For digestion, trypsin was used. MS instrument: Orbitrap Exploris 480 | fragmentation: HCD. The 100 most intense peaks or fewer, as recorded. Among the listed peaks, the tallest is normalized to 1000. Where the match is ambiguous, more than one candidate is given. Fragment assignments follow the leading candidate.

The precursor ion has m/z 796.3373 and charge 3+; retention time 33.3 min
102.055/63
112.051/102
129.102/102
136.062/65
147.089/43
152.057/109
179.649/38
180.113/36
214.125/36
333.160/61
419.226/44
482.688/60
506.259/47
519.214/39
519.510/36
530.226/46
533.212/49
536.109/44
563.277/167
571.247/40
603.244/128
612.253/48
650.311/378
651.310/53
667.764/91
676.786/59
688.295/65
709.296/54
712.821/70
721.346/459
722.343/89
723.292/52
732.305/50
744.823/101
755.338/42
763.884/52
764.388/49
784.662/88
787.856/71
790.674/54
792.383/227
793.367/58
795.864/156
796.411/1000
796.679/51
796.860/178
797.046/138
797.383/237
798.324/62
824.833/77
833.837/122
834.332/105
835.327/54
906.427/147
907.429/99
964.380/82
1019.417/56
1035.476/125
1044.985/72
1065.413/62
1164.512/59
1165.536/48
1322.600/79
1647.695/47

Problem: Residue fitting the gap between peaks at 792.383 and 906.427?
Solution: The interval measures 114.044 and matches asparagine (N), residue mass 114.043.

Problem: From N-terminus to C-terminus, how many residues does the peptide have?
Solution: Length: 23 residues.

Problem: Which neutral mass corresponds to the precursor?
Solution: 2385.990 Da, calculated as (m/z − 1.00728) × 3.

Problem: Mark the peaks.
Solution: 102.055 [immonium E], 129.102 [y1-H2O], 333.160 [b3], 419.226 [y4], 482.688 [b8 2+], 506.259 [y5], 533.212 [b9 2+], 563.277 [y6], 603.244 [b11-H2O 2+], 612.253 [b11 2+], 650.311 [y7], 651.310 [y7 13C], 667.764 [b12-H2O 2+], 688.295 [b6], 721.346 [y8], 722.343 [y8 13C], 790.674 [precursor-NH3 3+], 792.383 [y9], 798.324 [b14 2+], 824.833 [b15-H2O 2+], 833.837 [b15 2+], 834.332 [b15 2+ 13C], 906.427 [y10], 907.429 [y10 13C], 964.380 [b8], 1019.417 [y20-NH3 2+], 1035.476 [y11], 1065.413 [b9], 1164.512 [y12], 1322.600 [y14]

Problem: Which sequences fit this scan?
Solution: M[Oxidation]GKPEEM[Oxidation]ETGTEENAASGSGNTK
How sure: 0.99

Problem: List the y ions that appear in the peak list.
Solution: y4, y5, y6, y7, y8, y9, y10, y11, y12 and y14.